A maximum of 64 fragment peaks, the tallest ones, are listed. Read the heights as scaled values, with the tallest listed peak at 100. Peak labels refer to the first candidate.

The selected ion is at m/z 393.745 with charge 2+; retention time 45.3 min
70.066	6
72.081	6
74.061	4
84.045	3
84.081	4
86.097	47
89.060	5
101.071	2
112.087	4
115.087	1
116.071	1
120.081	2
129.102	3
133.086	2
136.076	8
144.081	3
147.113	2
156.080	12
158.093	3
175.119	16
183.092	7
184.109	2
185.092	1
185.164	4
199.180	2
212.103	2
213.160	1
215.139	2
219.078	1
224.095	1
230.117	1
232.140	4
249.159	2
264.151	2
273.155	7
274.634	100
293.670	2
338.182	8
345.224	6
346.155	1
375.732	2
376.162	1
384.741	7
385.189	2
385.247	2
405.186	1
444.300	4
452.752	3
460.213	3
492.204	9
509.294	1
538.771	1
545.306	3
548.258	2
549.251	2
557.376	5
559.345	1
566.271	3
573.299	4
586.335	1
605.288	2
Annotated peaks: y(1) +R at 175.119, y(2) +G at 232.140, y(3) +I at 345.224, y(5) +LV at 557.376, y(1)-NH3 at 158.093, b(2)-H2O at 212.103, a(1) at 101.071, precursor-H2O 2+ at 384.741, imm. V at 72.081, imm. T at 74.061, imm. Q-NH3 at 84.045, imm. L/I at 86.097, imm. R-NH3 at 112.087
What it could be:
* QTLVIGR	75%
* anything else	25%

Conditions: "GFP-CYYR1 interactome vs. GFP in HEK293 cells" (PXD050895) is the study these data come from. Sample organism: Homo sapiens. GFP-Trap pull-down from transfected HEK293 lysates, on-bead trypsin/LysC digestion, C18 StageTip desalting; nanoLC (50 cm C18, 91 min gradient) on Q Exactive HF-X, data-dependent top-20 HCD, label-free quantification. Sample details: strain: HEK293; material: cell lysate; extract: GFP-Trap affinity pull-down. The protein sample was treated with trypsin for digestion. The instrument was Q Exactive HF-X, and the fragmentation method was HCD.